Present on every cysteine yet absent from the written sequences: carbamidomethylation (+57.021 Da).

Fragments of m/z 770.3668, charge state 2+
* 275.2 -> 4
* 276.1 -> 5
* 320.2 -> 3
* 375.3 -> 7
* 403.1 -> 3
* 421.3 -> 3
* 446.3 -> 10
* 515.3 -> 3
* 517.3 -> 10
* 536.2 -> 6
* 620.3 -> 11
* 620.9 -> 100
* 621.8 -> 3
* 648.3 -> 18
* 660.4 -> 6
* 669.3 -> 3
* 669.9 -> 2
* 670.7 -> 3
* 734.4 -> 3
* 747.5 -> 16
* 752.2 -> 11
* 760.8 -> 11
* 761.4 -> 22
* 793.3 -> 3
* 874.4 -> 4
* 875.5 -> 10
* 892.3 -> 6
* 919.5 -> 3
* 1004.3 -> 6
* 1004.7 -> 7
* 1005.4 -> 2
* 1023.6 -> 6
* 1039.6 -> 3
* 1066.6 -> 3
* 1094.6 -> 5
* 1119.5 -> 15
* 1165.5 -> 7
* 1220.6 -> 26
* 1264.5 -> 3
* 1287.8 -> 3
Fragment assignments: 276.1 = y2+ +EK, 375.3 = y3+ +V, 446.3 = y4+ +A, 517.3 = y5+ +A, 648.3 = y6+ +M, 747.5 = y7+ +V, 875.5 = y8+ +Q, 1004.7 = y9+ +E, 1119.5 = y10+ +D, 1220.6 = y11+ +T, 660.4 = y12++ +V, 320.2 = b3+ +YGV, 421.3 = b4+ +T, 536.2 = b5+ +D, 793.3 = b7+ +EQ, 892.3 = b8+ +V, 1023.6 = b9+ +M, 1094.6 = b10+ +A, 1165.5 = b11+ +A, 1264.5 = b12+ +V, 403.1 = b4-H2O+, 874.4 = b8-H2O+, 761.4 = parent-H2O++
Candidates, best first:
1. YGVTDEQVMAAVEK	99%
Formula: C66H106N16O24S; Calculated monoisotopic mass: 1538.7287 Da; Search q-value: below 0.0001; Order not fixed by the main ion series: Y1-G2, E13-K14

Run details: Origin (species): Prymnesium parvum. Sample details: strain: 12B1; material: lyophilized cell pellet; extract: tryptic peptides (urea/SDS lysate). The proteins were cleaved with trypsin. The spectra come from Orbitrap Fusion, and fragmentation was by CID. Fragment m/z values are accurate only to about 0.5.